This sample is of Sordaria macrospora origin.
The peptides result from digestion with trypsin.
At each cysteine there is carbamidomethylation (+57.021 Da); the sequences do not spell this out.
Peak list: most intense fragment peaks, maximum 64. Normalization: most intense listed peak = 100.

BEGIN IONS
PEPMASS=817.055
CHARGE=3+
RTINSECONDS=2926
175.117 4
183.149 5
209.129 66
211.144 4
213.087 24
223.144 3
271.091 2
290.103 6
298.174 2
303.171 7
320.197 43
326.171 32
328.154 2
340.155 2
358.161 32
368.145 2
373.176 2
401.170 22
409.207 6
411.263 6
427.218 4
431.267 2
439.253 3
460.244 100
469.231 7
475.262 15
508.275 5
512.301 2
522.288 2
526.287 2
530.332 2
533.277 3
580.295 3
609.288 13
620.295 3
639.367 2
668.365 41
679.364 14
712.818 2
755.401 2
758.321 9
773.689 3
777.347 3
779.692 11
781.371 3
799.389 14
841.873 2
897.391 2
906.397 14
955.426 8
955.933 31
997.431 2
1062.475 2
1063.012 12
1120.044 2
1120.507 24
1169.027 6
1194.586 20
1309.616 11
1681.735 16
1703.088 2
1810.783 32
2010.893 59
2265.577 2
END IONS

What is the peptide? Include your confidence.
LPDLTVEEQDDEGVRYDSAAAR (secure, 99%)

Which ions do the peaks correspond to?
175.12 -> y1+; 183.15 -> a2+; 211.14 -> b2+; 298.17 -> a3+; 326.17 -> b3+; 358.16 -> internal VEE; 427.22 -> internal PDLT; 439.25 -> b4+; 475.26 -> y5+; 522.29 -> b5-H2O+; 526.29 -> internal PDLTV; 533.28 -> y10++; 639.37 -> b6+; 712.82 -> y13++; 897.39 -> y16-NH3++; 955.43 -> y17++; 997.43 -> y18-NH3++; 1062.48 -> y19++; 1194.59 -> y11+; 1309.62 -> y12+; 1681.74 -> y15+; 1810.78 -> y16+; 2010.89 -> y18+

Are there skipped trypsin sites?
After R15; 1 in total.

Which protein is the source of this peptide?
Short chain dehydrogenase (SMACR_06717, A0A8S8ZLP9), residues 343 to 364.